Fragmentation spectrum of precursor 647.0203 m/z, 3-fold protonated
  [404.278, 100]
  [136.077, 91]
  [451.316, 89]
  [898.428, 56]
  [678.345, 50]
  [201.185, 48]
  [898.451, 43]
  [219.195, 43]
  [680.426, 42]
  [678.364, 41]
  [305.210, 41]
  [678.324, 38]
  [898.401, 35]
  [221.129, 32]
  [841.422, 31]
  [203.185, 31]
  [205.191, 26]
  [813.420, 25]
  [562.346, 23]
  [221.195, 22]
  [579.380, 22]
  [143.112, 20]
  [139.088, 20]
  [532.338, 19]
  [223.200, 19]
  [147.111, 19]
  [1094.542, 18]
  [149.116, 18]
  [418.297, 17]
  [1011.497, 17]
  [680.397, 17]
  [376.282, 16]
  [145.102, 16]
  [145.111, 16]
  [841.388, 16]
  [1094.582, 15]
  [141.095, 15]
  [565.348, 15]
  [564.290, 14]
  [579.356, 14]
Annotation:
m/z 451.32: y1 +K[+304.2054]
m/z 579.38: y2 +Q
m/z 680.43: y3 +T
m/z 404.28: b1 +[+304.2054]-V
m/z 678.36: b3 +C[+57.0215]N
m/z 841.42: b4 +Y
m/z 898.45: b5 +G
m/z 562.35: y2-NH3
m/z 1094.54: b7-H2O
m/z 376.28: a1
m/z 136.08: immonium Y
Rank 1: [+304.2054]-VC[+57.0215]NYGLTFTQK[+304.2054]
Match confidence: 99%
Next best: none close
Mods: an iTRAQ 8-plex tag on the N-terminus, carbamidomethylation on C2 and an iTRAQ 8-plex tag on K11 | Elemental formula: C73[13C]14H139N21[15N]2O24S | Precursor error: -5.3 ppm | Share of listed intensity explained: 41% | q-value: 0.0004 | Species: Felis catus | Precursor neutral mass: 1938.039 Da | Residues whose order the peaks leave open: C2-N3, L6-F8

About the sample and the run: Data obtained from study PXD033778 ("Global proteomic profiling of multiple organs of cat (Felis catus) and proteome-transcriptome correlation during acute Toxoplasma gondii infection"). Source species: Felis catus. Conditions of this sample: time: 7 days post-infection. Digested with trypsin. The instrument used was TripleTOF 5600.